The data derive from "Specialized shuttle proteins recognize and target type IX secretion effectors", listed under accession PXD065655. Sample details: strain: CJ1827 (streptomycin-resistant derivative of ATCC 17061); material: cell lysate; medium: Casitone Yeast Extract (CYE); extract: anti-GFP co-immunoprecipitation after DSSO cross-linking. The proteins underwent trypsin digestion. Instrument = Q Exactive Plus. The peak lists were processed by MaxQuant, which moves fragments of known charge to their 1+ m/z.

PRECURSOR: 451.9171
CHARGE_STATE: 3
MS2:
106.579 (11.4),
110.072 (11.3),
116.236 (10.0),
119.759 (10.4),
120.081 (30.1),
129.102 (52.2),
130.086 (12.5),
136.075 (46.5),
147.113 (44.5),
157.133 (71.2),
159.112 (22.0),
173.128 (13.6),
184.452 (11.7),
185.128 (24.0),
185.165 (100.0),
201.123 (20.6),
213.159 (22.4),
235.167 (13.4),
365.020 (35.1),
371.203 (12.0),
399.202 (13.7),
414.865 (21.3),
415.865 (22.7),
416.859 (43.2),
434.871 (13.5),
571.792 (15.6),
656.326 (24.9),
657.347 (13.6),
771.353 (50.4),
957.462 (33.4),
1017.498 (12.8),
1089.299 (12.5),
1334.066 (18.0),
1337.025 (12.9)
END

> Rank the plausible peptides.
  VIALSVDGLDSHK 99%

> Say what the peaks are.
110.07 immonium H, 129.10 y1-H2O, 130.09 y1-NH3, 147.11 y1, 185.17 a2, 213.16 b2, 371.20 y3, 957.46 y9